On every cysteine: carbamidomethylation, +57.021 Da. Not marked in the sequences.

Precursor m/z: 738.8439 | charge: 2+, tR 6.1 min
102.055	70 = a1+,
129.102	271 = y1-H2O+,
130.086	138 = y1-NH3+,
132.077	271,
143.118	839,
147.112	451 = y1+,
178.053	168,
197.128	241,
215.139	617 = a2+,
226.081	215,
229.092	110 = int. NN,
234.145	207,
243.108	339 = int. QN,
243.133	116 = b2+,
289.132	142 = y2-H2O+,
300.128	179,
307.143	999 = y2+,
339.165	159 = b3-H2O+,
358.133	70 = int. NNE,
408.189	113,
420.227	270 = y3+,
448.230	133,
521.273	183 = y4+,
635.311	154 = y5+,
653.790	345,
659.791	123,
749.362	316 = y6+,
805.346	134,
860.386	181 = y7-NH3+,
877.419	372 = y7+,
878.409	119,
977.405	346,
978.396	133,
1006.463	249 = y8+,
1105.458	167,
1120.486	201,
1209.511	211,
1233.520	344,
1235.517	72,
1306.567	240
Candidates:
  ELNNEQNNTICK - 0.99
Mass error: +3.9 ppm
Matched intensity: 52%
Bonds covered: 9 of 11
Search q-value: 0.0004
From protein: RNA cytidine acetyltransferase (nat10, Q55EJ3)
Location: 756-767
Taxon: Dictyostelium discoideum

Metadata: Organisms in this study: Dictyostelium discoideum and Salmonella enterica subsp. enterica serovar Typhimurium str. 14028S. Sample details: fraction: gel slice 3. Digestion of the proteins employed trypsin. Mass spectrometer: Q Exactive. Fragmentation method: HCD.